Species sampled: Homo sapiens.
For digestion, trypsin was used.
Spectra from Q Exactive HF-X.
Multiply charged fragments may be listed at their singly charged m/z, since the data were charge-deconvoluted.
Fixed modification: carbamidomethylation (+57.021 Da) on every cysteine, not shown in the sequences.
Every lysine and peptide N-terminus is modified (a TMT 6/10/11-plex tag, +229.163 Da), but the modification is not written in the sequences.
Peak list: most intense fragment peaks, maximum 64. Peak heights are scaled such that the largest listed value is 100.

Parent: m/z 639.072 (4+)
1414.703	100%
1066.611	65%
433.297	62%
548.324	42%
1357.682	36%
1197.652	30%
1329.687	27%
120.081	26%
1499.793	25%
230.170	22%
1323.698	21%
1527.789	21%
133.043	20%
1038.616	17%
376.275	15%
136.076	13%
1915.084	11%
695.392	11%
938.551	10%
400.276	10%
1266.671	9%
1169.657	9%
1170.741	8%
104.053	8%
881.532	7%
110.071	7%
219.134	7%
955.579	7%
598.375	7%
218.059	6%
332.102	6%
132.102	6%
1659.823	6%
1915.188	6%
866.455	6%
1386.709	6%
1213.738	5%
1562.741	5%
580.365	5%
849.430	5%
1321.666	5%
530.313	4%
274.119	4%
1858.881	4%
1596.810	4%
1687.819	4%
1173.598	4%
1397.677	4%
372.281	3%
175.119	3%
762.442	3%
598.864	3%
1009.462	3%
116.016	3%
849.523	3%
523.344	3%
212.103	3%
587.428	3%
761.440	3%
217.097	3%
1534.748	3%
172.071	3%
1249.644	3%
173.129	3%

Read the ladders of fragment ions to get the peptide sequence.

Precursor record: m/z 639.072 | charge 4+ | neutral mass 2552.259 Da.

y series, C-terminal residue first, counted from water plus a proton (19.018):
y1 376.275: +357.257 = K(+229.16)
y2 433.297: +57.022 = G
y3 548.324: +115.027 = D
y4 695.392: +147.068 = F
y6 866.455: +171.063 = a gap, perhaps G + N
Going from the last y ion to the whole peptide (MH+): 1686.81 = a gap (residues unknown)

The b ladder begins at 1.007 (a proton) and is read from the N-terminus:
b1 587.428: +586.421 = K(+229.16) with the terminal +229.16
b3 881.532: +294.104 = a gap, perhaps F + M(+15.99), or M + Y
b4 938.551: +57.019 = G
b5 1066.611: +128.060 = Q
b6 1197.652: +131.041 = M
b7 1357.682: +160.030 = C(+57.02)
b8 1414.703: +57.021 = G
b9 1527.789: +113.086 = L/I
b10 1687.819: +160.030 = C(+57.02)
b12 1858.881: +171.062 = a gap, perhaps G + N

So far the sequence reads K[294.104]GQMCGLC[171.062]FDGK, with masses in place of the unread parts. L = Leu or Ile.

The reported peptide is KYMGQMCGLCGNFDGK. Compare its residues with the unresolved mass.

The gap of 294.104 is YM, calculated 294.104.
The gap of 171.062 is GN, calculated 171.064.
Calculated mass 2552.262 Da; observed 2552.259 Da.

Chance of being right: 99%
Fragment assignments: imm. M = 104.05, imm. F = 120.08, imm. C(cam) = 133.04, imm. Y = 136.08, GN internal = 172.07, CG internal = 218.06, intact tag = 230.17, CGN internal = 332.10, y1 = 376.28, y2 = 433.30, y3-18 = 530.31, y3 = 548.32, b1 = 587.43, y4 = 695.39, y6-17 = 849.43, y6 = 866.46, b3 = 881.53, b4 = 938.55, y7-17 = 1009.46, a5 = 1038.62, b5 = 1066.61, a6 = 1169.66, b6 = 1197.65, a7 = 1329.69, b7 = 1357.68, a8 = 1386.71, b8-17 = 1397.68, b8 = 1414.70, a9 = 1499.79, b9 = 1527.79, a10 = 1659.82, b10 = 1687.82, b12 = 1858.88